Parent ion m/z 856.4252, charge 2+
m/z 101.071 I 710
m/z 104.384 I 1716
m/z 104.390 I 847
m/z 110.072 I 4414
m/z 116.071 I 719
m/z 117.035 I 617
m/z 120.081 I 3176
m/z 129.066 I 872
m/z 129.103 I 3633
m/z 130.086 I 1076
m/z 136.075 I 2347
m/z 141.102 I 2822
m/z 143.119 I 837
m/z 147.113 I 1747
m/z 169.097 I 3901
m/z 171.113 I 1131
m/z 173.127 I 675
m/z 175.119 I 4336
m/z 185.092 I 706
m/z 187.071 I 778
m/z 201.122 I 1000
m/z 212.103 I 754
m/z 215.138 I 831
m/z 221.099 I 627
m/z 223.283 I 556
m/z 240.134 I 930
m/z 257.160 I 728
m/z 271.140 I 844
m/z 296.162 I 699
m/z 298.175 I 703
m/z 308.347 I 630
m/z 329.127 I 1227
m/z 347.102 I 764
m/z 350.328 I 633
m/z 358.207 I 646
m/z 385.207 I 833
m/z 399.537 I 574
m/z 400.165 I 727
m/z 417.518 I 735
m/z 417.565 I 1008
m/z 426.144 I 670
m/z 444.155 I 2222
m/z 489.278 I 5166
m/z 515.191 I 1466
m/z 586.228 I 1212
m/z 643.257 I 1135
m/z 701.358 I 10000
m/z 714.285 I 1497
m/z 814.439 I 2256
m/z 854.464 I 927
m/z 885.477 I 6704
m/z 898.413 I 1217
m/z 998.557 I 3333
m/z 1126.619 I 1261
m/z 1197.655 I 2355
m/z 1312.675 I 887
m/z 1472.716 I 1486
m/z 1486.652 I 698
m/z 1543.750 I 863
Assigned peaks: 175.119 [y1 +R]; 489.278 [y5]; 701.358 [y7 +PD]; 814.439 [y8 +I]; 885.477 [y9 +A]; 998.557 [y10 +I]; 1126.619 [y11 +Q]; 1197.655 [y12 +A]; 1312.675 [y13 +D]; 1472.716 [y14 +C(+57.02)]; 1543.750 [y15 +A]; 169.097 [b2 +AP]; 240.134 [b3 +A]; 400.165 [b4 +C(+57.02)]; 515.191 [b5 +D]; 586.228 [b6 +A]; 714.285 [b7 +Q]; 898.413 [b9 +IA]; 141.102 [a2]; 187.071 [internal DA]; 329.127 [internal PAC(+57.02)]; 347.102 [internal AC(+57.02)D]; 444.155 [internal PAC(+57.02)D]; 101.071 [imm(Q)]
Best candidate: APAC(+57.02)DAQIAIPDGVSAR, 99%
Modifications: carbamidomethylation on C4; Error: -0.0 ppm; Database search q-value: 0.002; From protein: Glycoside hydrolase, family 31 (L490_3987, A0ABR4RAW1); Residues: 333-349; Organism: Bordetella bronchiseptica; Observed mass: 1710.836 Da; Residues the ladder does not order: A1-P2, P11-D12, G13-A16

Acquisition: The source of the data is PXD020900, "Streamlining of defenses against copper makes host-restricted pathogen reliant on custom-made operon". Organism(s): Bordetella bronchiseptica. The study examines how Bordetella species cope with copper excess. Bacteria grown in Stainer-Scholte medium with or without 2 mM CuSO4 were analysed by shotgun proteomics of soluble and insoluble fractions to find copper-induced proteins. The sample: material: cells; medium: Stainer-Scholte medium. Digestion of the proteins employed trypsin. MS/MS acquired on Q Exactive.